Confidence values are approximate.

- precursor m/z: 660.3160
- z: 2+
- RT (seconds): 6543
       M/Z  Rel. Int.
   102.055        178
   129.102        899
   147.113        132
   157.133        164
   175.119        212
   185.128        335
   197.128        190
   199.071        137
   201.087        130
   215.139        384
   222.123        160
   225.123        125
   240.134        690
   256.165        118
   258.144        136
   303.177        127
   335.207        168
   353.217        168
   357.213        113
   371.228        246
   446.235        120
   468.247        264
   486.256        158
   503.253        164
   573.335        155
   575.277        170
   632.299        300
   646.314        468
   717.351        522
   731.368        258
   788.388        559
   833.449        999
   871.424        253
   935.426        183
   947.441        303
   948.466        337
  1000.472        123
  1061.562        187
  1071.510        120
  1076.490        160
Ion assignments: 175.12 is y1, 446.24 is y4, 575.28 is y5, 646.31 is y6, 717.35 is y7, 788.39 is y8, 935.43 is y9, 185.13 is b2, 256.17 is b3, 871.42 is y9-CH4SO, 1000.47 is y10-CH4SO, 1071.51 is y11-CH4SO, 468.25 is b5-CH4SO, 157.13 is a2, 102.06 is immonium E
Suggested sequence: LAAEM[Oxidation]AAAEEAAR (0.99)
Chemical formula: C53H90N16O21S | Calculated monoisotopic mass: 1318.6187 Da | Explained intensity: 36% | Bond coverage: 9 of 12
Probable second peptide in the scan: EKLDPYAQNLK, charge 2, m/z 659.85; its peaks: 147.11 is y1, 258.14 is b2, 371.23 is b3, 486.26 is b4, 573.34 is y5, 833.45 is y7, 1061.56 is y9

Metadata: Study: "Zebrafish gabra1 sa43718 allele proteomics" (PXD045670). Sampled organism(s): Danio rerio. Sample conditions: material: whole brain homogenate. For digestion, trypsin was used. Instrument | Q Exactive.